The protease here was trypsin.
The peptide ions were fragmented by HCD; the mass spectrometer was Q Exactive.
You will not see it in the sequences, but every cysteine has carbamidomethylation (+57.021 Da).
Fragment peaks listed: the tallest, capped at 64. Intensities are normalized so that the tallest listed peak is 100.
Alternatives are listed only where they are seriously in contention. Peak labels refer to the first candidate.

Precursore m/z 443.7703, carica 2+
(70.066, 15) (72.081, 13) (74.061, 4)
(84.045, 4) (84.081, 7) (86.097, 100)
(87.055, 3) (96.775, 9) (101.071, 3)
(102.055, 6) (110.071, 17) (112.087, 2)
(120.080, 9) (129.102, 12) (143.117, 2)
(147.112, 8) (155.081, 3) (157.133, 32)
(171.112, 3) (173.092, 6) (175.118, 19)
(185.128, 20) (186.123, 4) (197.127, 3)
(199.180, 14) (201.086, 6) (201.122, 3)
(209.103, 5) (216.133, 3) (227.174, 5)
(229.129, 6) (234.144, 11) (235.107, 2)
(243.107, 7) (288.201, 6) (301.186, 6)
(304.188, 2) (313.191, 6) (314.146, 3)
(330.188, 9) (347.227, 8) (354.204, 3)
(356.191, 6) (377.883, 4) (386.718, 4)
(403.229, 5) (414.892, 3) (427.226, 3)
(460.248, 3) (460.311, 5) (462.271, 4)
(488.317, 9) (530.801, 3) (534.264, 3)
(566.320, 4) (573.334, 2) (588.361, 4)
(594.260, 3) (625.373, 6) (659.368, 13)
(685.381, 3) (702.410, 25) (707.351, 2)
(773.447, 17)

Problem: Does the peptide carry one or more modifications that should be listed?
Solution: No.

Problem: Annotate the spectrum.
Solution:
147.112  y1+
234.144  y2+
347.227  y3+
460.311  y4+
702.410  y6+
773.447  y7+
185.128  b2+
427.226  b4+
129.102  y1-H2O+
216.133  y2-H2O+
685.381  y6-NH3+
157.133  a2+
199.180  int. IL-CO
201.122  int. LS
227.174  int. IL
243.107  int. NQ
314.146  int. ANQ
356.191  int. NQI
84.045  imm. Q-NH3
84.081  imm. K-NH3
86.097  imm. L/I
87.055  imm. N
101.071  imm. Q

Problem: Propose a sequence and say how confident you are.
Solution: LANQILSK
Confidence in the match: very high